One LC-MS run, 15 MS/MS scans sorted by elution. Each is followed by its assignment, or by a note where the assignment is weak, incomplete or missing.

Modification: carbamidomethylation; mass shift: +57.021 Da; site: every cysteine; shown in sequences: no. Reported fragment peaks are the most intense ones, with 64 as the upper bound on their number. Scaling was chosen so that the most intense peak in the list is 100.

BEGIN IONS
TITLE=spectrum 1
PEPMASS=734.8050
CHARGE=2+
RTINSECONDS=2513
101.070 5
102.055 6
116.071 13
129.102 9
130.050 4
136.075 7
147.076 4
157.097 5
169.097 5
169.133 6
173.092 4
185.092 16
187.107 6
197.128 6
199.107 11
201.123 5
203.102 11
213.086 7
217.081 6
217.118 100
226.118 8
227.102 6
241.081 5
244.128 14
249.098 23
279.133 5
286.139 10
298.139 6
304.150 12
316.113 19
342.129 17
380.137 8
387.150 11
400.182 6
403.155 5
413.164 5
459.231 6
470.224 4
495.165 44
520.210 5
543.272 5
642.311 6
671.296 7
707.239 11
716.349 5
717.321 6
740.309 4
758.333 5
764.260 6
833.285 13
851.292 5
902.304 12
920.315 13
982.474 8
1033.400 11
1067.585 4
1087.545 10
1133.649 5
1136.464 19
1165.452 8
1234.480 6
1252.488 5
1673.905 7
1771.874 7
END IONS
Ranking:
1. [Gln->pyro-Glu]-QHMDPDGSSINSPT 0.99
Mods: cyclisation to pyroglutamate on the N-terminus
Molecular formula: C59H89N17O25S
Explained intensity: 52%
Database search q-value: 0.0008
Interpreted peaks:
y(2) 217.118
b(4) 495.165
b(2) 249.098
internal SP 185.092
b(9)-18 920.315
b(8)-18 833.285
y(3) 304.150
b(10)-18 1033.400
y(2)-18 199.107
b(6) 707.239
y(3)-18 286.139
b(11) 1165.452
b(3) 380.137
internal DP 213.086
b(7) 764.260
y(4)-18 400.182
b(12)-18 1234.480
y(1)-18 102.055
internal SI 201.123
internal SP-28 157.097
b(8) 851.292
b(12) 1252.488
imm(Q) 101.070

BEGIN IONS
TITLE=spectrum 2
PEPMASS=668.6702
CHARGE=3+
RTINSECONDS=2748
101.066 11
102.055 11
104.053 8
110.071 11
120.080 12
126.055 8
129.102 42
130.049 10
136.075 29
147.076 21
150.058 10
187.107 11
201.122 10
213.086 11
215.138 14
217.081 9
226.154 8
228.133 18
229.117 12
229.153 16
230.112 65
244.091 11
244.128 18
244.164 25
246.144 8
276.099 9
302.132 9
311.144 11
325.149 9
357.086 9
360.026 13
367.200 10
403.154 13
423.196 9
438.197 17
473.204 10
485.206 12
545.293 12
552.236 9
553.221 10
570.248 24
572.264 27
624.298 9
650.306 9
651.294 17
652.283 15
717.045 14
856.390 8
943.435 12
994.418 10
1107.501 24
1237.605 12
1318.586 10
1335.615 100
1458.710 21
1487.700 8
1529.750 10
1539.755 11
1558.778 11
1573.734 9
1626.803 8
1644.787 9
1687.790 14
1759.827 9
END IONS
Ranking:
1. KTDTVANQGTKQEGVSNQV 0.90
Mods: none
Molecular formula: C81H138N26O33
Explained intensity: 12%
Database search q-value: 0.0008
Interpreted peaks:
b(14) 1458.710
y(2)-18 228.133
b(5) 545.293
y(2)-17 229.117
imm(E) 102.055
b(15)-18 1539.755
y(15) 1558.778
b(16)-18 1626.803
y(2) 246.144

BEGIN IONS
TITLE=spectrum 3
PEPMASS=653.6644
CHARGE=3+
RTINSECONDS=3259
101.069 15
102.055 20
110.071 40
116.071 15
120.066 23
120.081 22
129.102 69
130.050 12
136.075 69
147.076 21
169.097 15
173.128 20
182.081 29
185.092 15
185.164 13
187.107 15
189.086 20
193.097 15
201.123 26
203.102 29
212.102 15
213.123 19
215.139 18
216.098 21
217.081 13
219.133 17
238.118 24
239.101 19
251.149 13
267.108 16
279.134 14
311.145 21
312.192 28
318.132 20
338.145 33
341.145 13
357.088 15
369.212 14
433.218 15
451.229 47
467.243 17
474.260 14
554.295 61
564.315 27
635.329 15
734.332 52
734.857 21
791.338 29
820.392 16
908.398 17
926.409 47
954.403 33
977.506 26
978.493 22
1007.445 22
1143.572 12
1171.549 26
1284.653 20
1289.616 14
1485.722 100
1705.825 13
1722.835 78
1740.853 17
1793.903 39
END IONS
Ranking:
1. STSSGGKNTITHISNPGTVT 0.90
Mods: none
Molecular formula: C80H135N25O32
Explained intensity: 29%
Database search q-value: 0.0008
Interpreted peaks:
b(15) 1485.722
b(18)-18 1722.835
imm(H) 110.071
b(12) 1171.549
y(2)-18 201.123
y(1) 120.066
b(15)-17^2+ 734.857
b(13) 1284.653
b(2) 189.086
y(1)-18 102.055
b(18) 1740.853
y(2) 219.133
b(10)^2+ 467.243
b(9) 820.392
y(5) 474.260
a(12) 1143.572

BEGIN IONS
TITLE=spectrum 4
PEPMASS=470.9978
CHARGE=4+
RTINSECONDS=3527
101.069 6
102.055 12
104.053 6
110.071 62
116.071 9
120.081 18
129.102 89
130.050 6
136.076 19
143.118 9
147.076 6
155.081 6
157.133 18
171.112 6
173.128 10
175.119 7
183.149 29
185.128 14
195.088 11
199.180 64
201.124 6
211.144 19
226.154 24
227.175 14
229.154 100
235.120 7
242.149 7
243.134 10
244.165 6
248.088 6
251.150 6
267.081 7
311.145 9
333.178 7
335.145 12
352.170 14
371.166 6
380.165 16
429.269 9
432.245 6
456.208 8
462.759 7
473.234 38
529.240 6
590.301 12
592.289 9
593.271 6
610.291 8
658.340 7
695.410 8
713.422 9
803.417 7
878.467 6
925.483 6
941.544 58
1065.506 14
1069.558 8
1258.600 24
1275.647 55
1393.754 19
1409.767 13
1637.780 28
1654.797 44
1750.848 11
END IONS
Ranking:
1. LLANGHPILNNNHPKND 0.90
Mods: none
Molecular formula: C81H129N27O25
Explained intensity: 37%
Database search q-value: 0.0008
Interpreted peaks:
a(2) 199.180
imm(H) 110.071
y(11) 1275.647
y(15) 1654.797
y(4) 473.234
y(15)-17 1637.780
y(11)-17 1258.600
internal ANGH 380.165
b(2) 227.175
y(9) 1065.506
y(16)-17 1750.848
y(5)-18 592.289
y(4)-17 456.208
y(5) 610.291
y(2) 248.088
y(5)-17 593.271

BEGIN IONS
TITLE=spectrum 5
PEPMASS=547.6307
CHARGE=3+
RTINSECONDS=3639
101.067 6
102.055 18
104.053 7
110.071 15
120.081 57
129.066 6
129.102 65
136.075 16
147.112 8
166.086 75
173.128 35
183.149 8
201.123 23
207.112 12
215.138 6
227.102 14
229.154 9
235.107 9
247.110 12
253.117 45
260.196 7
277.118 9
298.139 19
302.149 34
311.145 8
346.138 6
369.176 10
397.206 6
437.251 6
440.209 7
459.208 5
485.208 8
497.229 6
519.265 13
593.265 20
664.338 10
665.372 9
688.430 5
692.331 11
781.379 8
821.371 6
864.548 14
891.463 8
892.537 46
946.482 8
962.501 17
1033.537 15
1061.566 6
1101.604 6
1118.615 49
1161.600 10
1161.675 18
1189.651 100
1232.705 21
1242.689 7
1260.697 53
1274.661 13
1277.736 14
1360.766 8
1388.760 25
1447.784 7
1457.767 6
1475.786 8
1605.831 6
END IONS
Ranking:
1. KVASRPGPVPEAAQSF 0.90
Mods: none
Molecular formula: C73H117N21O22
Explained intensity: 54%
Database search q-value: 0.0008
Interpreted peaks:
b(12) 1189.651
y(1) 166.086
imm(F) 120.081
b(13) 1260.697
b(11) 1118.615
b(9) 892.537
y(2) 253.117
b(14) 1388.760
a(13) 1232.705
internal PEA 298.139
a(12) 1161.675
imm(E) 102.055
internal PE 227.102
internal PEAA 369.176
y(2)-18 235.107
b(15) 1475.786
a(14) 1360.766
b(13)-18 1242.689
b(11)-17 1101.604
internal VPEA 397.206
internal PEAAQ 497.229
b(15)-18 1457.767

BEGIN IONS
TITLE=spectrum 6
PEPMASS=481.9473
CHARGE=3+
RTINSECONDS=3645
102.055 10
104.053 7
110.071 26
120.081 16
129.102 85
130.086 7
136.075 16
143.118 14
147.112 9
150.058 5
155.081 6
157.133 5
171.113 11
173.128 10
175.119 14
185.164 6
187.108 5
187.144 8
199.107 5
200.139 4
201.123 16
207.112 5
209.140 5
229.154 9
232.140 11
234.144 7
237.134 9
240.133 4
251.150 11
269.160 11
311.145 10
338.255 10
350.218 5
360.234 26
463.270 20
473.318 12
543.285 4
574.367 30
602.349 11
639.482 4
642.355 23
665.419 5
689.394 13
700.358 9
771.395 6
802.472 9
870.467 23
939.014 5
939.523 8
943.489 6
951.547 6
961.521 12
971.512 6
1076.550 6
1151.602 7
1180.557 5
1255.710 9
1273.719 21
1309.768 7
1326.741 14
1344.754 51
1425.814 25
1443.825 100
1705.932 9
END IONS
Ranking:
1. VALRSDLDTLKGR 0.99
Mods: none
Molecular formula: C61H110N20O20
Explained intensity: 44%
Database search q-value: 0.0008
Interpreted peaks:
prec 1443.825
y(12) 1344.754
y(5) 574.367
y(3) 360.234
b(6) 642.355
b(8) 870.467
y(11) 1273.719
y(1) 175.119
y(12)-18 1326.741
a(2) 143.118
y(6) 689.394
y(4) 473.318
y(2) 232.140
b(2) 171.113
y(11)-18 1255.710
y(7) 802.472
b(9) 971.512

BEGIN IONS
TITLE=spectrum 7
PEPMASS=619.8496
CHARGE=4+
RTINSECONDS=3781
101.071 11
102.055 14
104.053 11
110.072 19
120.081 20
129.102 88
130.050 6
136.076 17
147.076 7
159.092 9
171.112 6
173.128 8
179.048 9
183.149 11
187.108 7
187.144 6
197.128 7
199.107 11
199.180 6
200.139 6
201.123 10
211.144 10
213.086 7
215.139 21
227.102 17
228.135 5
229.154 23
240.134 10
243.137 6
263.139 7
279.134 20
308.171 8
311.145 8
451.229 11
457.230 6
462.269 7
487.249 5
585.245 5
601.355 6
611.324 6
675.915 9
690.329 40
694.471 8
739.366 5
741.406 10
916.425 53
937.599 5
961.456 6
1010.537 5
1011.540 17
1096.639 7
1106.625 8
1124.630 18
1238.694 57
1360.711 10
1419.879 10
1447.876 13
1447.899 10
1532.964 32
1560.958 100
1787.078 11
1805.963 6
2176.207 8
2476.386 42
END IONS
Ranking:
1. RLKPAKDKDGKPLLPEPEETSK 0.60
Interpreted peaks:
b(14) 1560.958
y(1)-18 129.102
prec^2+ 1238.694
y(8) 916.425
prec 2476.386
y(6) 690.329
a(14) 1532.964
imm(E) 102.055
b(13) 1447.876
a(13) 1419.879
b(6) 694.471
y(11)-18^2+ 611.324
b(8) 937.599
internal KDKD 487.249

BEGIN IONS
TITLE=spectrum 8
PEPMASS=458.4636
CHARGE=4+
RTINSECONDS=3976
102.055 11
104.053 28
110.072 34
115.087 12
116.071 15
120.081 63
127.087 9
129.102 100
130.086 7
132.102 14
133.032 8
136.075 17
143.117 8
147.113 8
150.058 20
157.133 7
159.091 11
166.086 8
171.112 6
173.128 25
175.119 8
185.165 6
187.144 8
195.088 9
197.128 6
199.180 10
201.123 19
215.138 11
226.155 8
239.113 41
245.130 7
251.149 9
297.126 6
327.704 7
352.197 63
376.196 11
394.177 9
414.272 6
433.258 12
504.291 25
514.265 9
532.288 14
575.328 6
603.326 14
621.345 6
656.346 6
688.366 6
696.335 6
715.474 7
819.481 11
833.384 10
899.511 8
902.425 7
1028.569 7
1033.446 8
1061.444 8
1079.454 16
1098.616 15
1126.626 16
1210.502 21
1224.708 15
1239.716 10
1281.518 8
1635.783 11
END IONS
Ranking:
1. THLPTAMMDHSKSPFM 0.99
Mods: none
Molecular formula: C79H123N21O23S3
Explained intensity: 37%
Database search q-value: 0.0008
Interpreted peaks:
imm(F) 120.081
b(3) 352.197
b(2) 239.113
imm(H) 110.072
imm(M) 104.053
y(10) 1210.502
y(1) 150.058
y(9) 1079.454
b(5)-18 532.288
b(6)-18 603.326
y(3) 394.177
y(9)-18 1061.444
y(2) 297.126
y(6) 696.335

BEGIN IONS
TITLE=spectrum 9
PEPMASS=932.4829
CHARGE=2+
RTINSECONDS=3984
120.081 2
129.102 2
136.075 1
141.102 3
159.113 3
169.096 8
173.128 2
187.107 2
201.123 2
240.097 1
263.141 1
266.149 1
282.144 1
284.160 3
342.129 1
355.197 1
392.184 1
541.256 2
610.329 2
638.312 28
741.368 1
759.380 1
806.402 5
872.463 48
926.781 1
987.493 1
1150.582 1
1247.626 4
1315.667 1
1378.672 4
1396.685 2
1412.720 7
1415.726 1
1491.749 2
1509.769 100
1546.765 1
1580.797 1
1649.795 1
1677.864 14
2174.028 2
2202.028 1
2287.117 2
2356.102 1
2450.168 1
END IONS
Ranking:
1. SVPAPPSQLDPRQVEMI 0.99
Mods: none
Molecular formula: C81H134N22O26S
Explained intensity: 84%
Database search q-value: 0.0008
Interpreted peaks:
y(13) 1509.769
y(7) 872.463
internal PPSQLD 638.312
y(15) 1677.864
b(2)-18 169.096
y(12) 1412.720
a(2) 159.113
b(3) 284.160
y(13)-18 1491.749
internal PRQVE 610.329
b(2) 187.107
internal PSQLD 541.256
b(3)-18 266.149
y(11) 1315.667
b(4) 355.197
y(14) 1580.797
internal PRQVEM 741.368
y(8) 987.493
y(3) 392.184
y(2) 263.141
internal PPS 282.144

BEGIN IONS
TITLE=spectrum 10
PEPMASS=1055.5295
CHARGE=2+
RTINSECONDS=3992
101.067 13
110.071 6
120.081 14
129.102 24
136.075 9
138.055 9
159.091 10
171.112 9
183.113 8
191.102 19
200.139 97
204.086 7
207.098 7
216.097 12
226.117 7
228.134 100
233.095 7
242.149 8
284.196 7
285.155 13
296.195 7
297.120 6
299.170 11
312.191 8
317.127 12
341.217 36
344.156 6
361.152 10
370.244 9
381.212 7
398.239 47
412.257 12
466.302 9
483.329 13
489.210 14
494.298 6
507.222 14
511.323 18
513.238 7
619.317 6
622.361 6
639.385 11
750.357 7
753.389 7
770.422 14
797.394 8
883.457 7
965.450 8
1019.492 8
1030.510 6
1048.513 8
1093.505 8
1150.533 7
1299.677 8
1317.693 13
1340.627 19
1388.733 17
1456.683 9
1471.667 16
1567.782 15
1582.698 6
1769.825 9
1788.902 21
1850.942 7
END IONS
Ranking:
1. NIIGLQMGTNKFASQQGMTA 0.99
Mods: none
Molecular formula: C89H148N26O29S2
Explained intensity: 72%
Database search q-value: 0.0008
Interpreted peaks:
b(2) 228.134
a(2) 200.139
b(4) 398.239
b(3) 341.217
b(17) 1788.902
y(2) 191.102
y(13) 1340.627
b(5) 511.323
b(13) 1388.733
y(14) 1471.667
imm(F) 120.081
y(5)-18 489.210
b(7) 770.422
y(5) 507.222
b(12) 1317.693
a(5) 483.329
internal TN 216.097
internal QMG 317.127
internal IGLQ 412.257
internal GLQ 299.170
b(6) 639.385
y(4)-18 361.152
internal IG 171.112
y(17) 1769.825
a(4) 370.244
b(12)-18 1299.677
internal LQ 242.149
internal IIG 284.196
b(4)-17 381.212
b(7)-17 753.389
internal MT 233.095
y(15)-17 1582.698
b(6)-17 622.361
internal SQQ 344.156
b(5)-17 494.298

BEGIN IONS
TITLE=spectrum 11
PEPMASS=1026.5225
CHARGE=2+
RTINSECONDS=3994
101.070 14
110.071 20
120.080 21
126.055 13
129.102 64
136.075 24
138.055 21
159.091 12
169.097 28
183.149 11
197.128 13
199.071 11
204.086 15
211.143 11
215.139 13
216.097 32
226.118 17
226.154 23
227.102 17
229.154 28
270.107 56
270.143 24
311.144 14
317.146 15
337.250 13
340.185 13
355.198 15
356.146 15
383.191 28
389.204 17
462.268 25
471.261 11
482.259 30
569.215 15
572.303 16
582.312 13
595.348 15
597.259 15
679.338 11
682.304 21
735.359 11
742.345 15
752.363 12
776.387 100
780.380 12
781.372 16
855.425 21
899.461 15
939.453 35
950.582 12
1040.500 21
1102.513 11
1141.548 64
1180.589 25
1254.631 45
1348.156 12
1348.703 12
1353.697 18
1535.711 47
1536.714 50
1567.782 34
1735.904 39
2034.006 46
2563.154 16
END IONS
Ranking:
1. QSTPGDIVITTYPKSGTTW 0.99
Mods: none
Molecular formula: C92H142N22O31
Explained intensity: 40%
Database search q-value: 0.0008
Interpreted peaks:
y(7) 776.387
y(10) 1141.548
internal PGD 270.107
y(11) 1254.631
y(8) 939.453
b(2) 216.097
internal PGDIV 482.259
internal PGDI 383.191
imm(Y) 136.075
b(7)-17 682.304
y(9) 1040.500
y(12) 1353.697
internal PKSGTT 572.303
b(8)-17 781.372
b(6)-17 569.215
b(3) 317.146
a(1) 101.070
b(8)-18 780.380
imm(W) 159.091
b(2)-17 199.071
y(6) 679.338

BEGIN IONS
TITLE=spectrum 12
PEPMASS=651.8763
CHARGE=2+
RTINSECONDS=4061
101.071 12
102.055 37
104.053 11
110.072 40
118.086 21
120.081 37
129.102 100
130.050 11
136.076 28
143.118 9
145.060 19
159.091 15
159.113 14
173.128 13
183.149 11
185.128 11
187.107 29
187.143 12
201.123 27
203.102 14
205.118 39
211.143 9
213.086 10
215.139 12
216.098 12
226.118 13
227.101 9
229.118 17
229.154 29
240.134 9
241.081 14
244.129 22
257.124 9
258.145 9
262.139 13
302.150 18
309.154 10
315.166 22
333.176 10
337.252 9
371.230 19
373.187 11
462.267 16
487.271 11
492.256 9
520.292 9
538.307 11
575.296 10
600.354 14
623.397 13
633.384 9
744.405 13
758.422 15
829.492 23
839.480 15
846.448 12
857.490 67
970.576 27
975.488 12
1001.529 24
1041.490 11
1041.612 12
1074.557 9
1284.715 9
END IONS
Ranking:
1. IGKGMLTGVIAGSV 0.99
Mods: none
Molecular formula: C57H103N15O17S
Explained intensity: 37%
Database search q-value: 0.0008
Interpreted peaks:
b(9) 857.490
y(2) 205.118
y(2)-18 187.107
b(10) 970.576
a(9) 829.492
y(3)-18 244.129
y(4)-18 315.166
y(1) 118.086
internal LTGV 371.230
internal GML 302.150
b(8) 758.422
b(9)-18 839.480
b(6) 600.354
y(3) 262.139
internal AGS 216.098
b(11) 1041.612
b(5) 487.271
imm(M) 104.053
y(4) 333.176
internal TGV-18 240.134
internal TGV 258.145
a(2) 143.118

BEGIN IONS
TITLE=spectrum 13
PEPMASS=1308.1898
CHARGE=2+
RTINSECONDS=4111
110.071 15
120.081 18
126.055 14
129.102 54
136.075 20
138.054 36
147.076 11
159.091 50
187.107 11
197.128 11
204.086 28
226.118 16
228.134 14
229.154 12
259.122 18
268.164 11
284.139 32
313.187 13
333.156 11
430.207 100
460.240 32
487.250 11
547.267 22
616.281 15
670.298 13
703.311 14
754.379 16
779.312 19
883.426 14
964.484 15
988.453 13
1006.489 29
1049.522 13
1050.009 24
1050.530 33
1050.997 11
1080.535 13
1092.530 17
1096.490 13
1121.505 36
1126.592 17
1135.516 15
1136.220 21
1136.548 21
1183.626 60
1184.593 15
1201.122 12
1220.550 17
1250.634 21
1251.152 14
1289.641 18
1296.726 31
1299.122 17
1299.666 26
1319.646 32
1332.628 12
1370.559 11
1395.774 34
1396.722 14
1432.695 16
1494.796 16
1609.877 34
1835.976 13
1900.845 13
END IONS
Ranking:
1. DVGSYQEKVDVVLGPIQLQSPSKE 0.90
Mods: none
Molecular formula: C115H187N29O40
Explained intensity: 34%
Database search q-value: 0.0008
Interpreted peaks:
y(11) 1183.626
b(10) 1121.505
y(13) 1395.774
y(15) 1609.877
b(12) 1319.646
y(4) 460.240
y(12) 1296.726
b(9) 1006.489
prec-17^2+ 1299.666
y(5) 547.267
imm(Y) 136.075
b(7) 779.312
y(10) 1126.592
b(11) 1220.550
internal PSK 313.187
b(9)-18 988.453
y(22)^2+ 1201.122
a(2) 187.107
internal LGP 268.164

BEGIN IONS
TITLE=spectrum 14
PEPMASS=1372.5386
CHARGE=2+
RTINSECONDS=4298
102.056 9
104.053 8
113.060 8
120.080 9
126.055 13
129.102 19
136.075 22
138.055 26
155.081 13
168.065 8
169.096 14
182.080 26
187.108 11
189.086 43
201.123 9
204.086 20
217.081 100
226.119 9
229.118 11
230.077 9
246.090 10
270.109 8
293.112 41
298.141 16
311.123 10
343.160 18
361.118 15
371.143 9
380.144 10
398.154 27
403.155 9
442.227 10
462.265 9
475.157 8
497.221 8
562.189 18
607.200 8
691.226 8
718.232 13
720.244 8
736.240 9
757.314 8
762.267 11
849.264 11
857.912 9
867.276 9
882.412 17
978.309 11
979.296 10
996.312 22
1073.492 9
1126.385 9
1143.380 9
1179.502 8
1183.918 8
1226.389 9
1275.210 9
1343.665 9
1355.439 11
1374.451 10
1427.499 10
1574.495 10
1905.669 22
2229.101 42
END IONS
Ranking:
1. TGEGM[Oxidation]DEMEFTEAESNMNDLVSEY 0.90
Mods: oxidation on M5
Molecular formula: C111H166N26O49S3
Explained intensity: 36%
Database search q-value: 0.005
Interpreted peaks:
y(2)-18 293.112
y(3) 398.154
y(1) 182.080
b(17) 1905.669
imm(Y) 136.075
b(9) 996.312
internal NDL 343.160
internal MND 361.118
b(7)-18 718.232
b(9)-18 978.309
b(8)-18 849.264
y(2) 311.123
internal NDLV 442.227
y(3)-18 380.144
b(8) 867.276
b(10) 1143.380
imm(E) 102.056
imm(F) 120.080
b(7) 736.240
b(6) 607.200
imm(M) 104.053
y(4) 497.221
internal NMND 475.157
b(3)-18 270.109

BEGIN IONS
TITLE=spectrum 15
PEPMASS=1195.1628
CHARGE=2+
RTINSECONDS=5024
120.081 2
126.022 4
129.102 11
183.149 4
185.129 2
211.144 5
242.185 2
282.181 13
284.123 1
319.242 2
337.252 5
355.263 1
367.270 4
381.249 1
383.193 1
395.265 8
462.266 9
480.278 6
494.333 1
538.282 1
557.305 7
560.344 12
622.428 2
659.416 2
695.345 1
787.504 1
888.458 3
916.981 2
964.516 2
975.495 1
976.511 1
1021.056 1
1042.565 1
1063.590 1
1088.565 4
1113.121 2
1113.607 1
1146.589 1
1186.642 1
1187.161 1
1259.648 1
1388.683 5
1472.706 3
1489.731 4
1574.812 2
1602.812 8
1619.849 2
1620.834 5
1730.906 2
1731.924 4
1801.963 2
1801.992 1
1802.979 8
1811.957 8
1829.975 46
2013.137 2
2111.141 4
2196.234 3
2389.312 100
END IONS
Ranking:
1. [Acetyl]-ASTVRPSFSLGNETLKVPLALF 0.99
Mods: acetylation on the N-terminus
Molecular formula: C110H177N27O32
Explained intensity: 71%
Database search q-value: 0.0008
Interpreted peaks:
prec 2389.312
b(17) 1829.975
internal PLA 282.181
y(5) 560.344
b(15) 1602.812
internal PLAL 395.265
b(17)-18 1811.957
b(5) 557.305
b(13) 1388.683
b(20) 2111.141
b(10) 1088.565
b(14) 1489.731
b(14)-17 1472.706
b(8) 888.458
y(6) 659.416
a(15) 1574.812
imm(F) 120.081
b(16) 1730.906
b(12) 1259.648
y(7) 787.504
b(3)-18 284.123
a(17) 1801.992
b(4)-18 383.193
internal VPLA 381.249
b(9) 975.495
prec-17^2+ 1186.642

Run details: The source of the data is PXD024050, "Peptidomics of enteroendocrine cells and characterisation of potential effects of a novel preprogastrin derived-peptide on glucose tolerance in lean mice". The sample originates from Mus musculus. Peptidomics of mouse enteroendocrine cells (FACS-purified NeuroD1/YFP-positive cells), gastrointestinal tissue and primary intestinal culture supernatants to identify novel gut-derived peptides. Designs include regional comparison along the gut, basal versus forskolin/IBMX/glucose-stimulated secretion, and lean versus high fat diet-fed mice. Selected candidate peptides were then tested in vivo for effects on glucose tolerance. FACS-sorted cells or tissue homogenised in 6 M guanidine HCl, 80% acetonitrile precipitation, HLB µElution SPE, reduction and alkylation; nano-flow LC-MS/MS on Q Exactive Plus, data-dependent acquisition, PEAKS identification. A protease was not used on the sample before the peptides were measured.